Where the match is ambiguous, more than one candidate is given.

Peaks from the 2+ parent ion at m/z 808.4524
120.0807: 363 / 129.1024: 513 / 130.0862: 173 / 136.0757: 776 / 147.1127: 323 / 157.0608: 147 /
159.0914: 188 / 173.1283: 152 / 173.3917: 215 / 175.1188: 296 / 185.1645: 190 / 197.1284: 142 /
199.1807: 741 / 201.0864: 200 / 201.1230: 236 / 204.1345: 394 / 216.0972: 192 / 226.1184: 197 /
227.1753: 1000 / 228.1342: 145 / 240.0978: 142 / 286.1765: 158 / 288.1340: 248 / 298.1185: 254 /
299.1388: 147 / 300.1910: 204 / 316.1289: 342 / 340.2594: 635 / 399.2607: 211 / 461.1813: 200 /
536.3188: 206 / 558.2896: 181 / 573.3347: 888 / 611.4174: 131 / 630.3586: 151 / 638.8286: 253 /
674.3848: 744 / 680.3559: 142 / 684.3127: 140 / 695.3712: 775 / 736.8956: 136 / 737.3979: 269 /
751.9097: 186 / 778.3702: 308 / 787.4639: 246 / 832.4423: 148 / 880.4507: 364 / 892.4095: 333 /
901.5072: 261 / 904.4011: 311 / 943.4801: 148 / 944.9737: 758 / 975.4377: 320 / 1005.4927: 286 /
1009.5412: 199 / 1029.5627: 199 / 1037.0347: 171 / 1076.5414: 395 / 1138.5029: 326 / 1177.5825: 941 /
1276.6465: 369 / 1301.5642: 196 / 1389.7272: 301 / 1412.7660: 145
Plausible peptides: {"LILVTAINPTPAGEGK with a sodium ion in place of a proton (+21.982 Da); the site is not settled": "90%"}
Measured neutral mass: 1614.890 Da
Matched peaks: 129.1024 -> y1-H2O; 130.0862 -> y1-NH3; 147.1127 -> y1; 199.1807 -> a2; 204.1345 -> y2; 226.1184 -> internal PAG; 227.1753 -> b2; 286.1765 -> internal TAI; 340.2594 -> b3; 611.4174 -> b6; 638.8286 -> y13(2+); 695.3712 -> y14(2+); 751.9097 -> y15(2+); 778.3702 -> y8; 892.4095 -> y9; 1005.4927 -> y10; 1076.5414 -> y11; 1177.5825 -> y12; 1276.6465 -> y13; 1389.7272 -> y14; 1412.7660 -> b14

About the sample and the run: Experimental condition: organism: human gut microbiota; material: fecal microbes (stool). Digestion protease: trypsin. Measured on Orbitrap Fusion (HCD).